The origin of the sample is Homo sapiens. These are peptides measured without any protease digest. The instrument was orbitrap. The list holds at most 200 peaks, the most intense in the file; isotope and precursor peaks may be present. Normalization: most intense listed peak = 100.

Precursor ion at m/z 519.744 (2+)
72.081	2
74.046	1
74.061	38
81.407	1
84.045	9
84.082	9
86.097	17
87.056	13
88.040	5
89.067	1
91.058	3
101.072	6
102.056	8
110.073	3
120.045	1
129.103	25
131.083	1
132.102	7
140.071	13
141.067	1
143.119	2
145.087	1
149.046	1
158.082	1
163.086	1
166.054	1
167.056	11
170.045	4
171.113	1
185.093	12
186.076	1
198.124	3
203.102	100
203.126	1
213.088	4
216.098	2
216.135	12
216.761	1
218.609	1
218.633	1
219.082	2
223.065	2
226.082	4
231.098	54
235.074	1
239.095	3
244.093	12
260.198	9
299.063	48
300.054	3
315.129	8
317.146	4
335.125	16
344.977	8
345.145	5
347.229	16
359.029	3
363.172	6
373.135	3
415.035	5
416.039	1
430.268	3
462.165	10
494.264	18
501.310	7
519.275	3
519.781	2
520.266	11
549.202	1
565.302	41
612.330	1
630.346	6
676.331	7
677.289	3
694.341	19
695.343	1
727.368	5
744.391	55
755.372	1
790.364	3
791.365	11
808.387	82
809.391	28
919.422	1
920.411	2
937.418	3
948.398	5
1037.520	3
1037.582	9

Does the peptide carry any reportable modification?
Yes, namely oxidation on M6.

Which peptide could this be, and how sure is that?
TENEAM[Oxidation]SKI (0.99)

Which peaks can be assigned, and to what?
a1 74.061, imm E-H2O 84.045, imm K-NH3 84.082, imm L/I 86.097, imm N 87.056, imm E 102.056, y1 132.102, internal-SK-H2O 198.124, a2 203.102, b2-H2O 213.088, internal-EN-CO 216.098, internal-SK 216.135, internal-AM[Oxidation] 219.082, internal-EN-H2O 226.082, b2 231.098, internal-M[Oxidation]S 235.074, internal-EN 244.093, y2 260.198, internal-NEA 315.129, a3 317.146, b3 345.145, y3 347.229, internal-M[Oxidation]SK 363.172, internal-ENE 373.135, y4-CH4SO 430.268, internal-NEAM[Oxidation] 462.165, y4 494.264, y5 565.302, y6-CH4SO 630.346, y6-H2O 676.331, y6 694.341, y6 13C 695.343, y7-CH4SO 744.391, y7-NH3 791.365, y7 808.387, y7 13C 809.391, y8-H2O 919.422, y8-NH3 920.411

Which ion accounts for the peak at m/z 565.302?
The ion observed at m/z 565.302 is y5. It represents the last 5 residues (AMSKI), charge 1+.

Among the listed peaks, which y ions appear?
y1, y2, y3, y4, y5, y6 and y7.

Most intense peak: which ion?
You are looking at a2 at m/z 203.102, which corresponds to the first 2 residues (TE), charge 1+, minus CO.

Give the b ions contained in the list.
b2 and b3.